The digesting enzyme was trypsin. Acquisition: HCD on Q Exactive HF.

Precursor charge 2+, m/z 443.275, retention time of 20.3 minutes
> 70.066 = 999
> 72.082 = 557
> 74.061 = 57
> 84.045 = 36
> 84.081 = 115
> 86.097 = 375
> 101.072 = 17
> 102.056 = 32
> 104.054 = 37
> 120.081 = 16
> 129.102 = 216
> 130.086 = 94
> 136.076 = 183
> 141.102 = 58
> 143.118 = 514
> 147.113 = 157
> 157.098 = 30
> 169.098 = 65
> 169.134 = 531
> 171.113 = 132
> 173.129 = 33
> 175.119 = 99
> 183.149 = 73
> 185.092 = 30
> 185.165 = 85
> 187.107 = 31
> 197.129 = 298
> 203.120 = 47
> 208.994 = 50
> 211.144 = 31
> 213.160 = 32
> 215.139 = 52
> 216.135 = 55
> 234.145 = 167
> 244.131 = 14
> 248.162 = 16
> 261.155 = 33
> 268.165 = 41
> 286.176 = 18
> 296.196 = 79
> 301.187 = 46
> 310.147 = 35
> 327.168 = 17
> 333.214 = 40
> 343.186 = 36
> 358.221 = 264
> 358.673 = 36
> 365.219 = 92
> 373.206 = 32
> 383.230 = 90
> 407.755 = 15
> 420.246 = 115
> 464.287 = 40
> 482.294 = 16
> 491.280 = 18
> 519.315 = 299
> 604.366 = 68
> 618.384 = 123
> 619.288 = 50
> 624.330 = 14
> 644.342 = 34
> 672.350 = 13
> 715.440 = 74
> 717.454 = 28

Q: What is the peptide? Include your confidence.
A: AVPVVSVSK [secure]

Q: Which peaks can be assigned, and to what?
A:
70.066 → imm. P
72.082 → imm. V
84.081 → imm. K-NH3
129.102 → y(1)-H2O
130.086 → y(1)-NH3
143.118 → a(2)
147.113 → y(1)
169.098 → int VS-H2O
169.134 → int VP-CO
171.113 → b(2)
187.107 → int VS
197.129 → int VP
216.135 → y(2)-H2O
234.145 → y(2)
268.165 → b(3)
286.176 → int VVS
296.196 → int VPV
333.214 → y(3)
358.221 → y(7)++
373.206 → int VSVS
383.230 → int PVVS
407.755 → y(8)++
420.246 → y(4)
482.294 → int PVVSV
519.315 → y(5)
618.384 → y(6)
715.440 → y(7)

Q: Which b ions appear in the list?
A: b2 and b3.

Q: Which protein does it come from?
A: Mast/stem cell growth factor receptor Kit (KIT, Q28889), residues 210 to 218; number of other genes with the same peptide: 1.